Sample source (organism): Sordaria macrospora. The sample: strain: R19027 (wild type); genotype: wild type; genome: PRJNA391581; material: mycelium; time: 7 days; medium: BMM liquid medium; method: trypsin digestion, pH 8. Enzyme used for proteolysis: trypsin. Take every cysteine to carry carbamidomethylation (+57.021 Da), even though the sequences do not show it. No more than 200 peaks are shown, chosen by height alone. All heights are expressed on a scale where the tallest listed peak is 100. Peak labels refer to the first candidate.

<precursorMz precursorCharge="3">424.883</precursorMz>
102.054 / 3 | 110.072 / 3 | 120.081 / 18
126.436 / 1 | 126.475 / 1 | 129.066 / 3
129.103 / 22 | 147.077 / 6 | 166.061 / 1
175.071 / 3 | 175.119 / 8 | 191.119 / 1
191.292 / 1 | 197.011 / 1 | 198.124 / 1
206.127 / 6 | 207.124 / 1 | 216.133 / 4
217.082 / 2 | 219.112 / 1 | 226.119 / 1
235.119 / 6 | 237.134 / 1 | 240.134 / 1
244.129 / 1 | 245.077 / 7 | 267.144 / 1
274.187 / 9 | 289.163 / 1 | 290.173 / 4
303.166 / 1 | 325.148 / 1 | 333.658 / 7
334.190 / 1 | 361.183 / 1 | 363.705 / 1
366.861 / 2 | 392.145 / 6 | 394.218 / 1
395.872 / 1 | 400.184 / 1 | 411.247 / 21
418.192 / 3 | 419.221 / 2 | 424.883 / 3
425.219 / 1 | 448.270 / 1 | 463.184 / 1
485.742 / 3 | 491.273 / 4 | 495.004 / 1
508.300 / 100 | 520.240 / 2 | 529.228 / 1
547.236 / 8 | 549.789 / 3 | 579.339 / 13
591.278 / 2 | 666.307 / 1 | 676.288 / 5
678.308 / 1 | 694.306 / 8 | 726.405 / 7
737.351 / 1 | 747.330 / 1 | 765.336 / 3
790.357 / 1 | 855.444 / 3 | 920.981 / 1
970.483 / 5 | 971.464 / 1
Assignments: 175.119 (y1), 274.187 (y2), 411.247 (y3), 206.127 (y3(2+)), 508.300 (y4), 579.339 (y5), 290.173 (y5(2+)), 726.405 (y6), 363.705 (y6(2+)), 855.444 (y7), 970.483 (y8), 485.742 (y8(2+)), 549.789 (y9(2+)), 366.861 (y9(3+)), 395.872 (y10(3+)), 175.071 (b2), 303.166 (b3), 418.192 (b4), 547.236 (b5), 694.306 (b6), 765.336 (b7), 394.218 (y3-NH3), 491.273 (y4-NH3), 419.221 (y7-H2O(2+)), 400.184 (b4-H2O), 529.228 (b5-H2O), 676.288 (b6-H2O), 747.330 (b7-H2O), 147.077 (a2), 666.307 (a6), 737.351 (a7), 424.883 (parent(3+)), 191.119 (int FA-CO), 198.124 (int SK-H2O), 207.124 (int PH-CO), 216.133 (int SK), 217.082 (int DE-CO), 219.112 (int FA), 235.119 (int PH), 237.134 (int HV), 244.129 (int KD), 245.077 (int DE), 334.190 (int PHV), 392.145 (int DEF), 463.184 (int DEFA), 520.240 (int KDEF), 102.054 (immonium E), 110.072 (immonium H), 120.081 (immonium F), 425.219 (parent(3+) M+1)
Leading candidate: SSKDEFAPHVR (0.99)
Mods: none
Theoretical neutral mass: 1271.6258 Da
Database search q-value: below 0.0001
Protein: glycine--tRNA ligase (SMACR_08842, A0A8S8ZGD1)
Position in protein: 619-629
Organism: Sordaria macrospora
Neutral mass: 1271.627 Da
Peptide ends: one end was not made by the enzyme
Order not shown by the fragments: none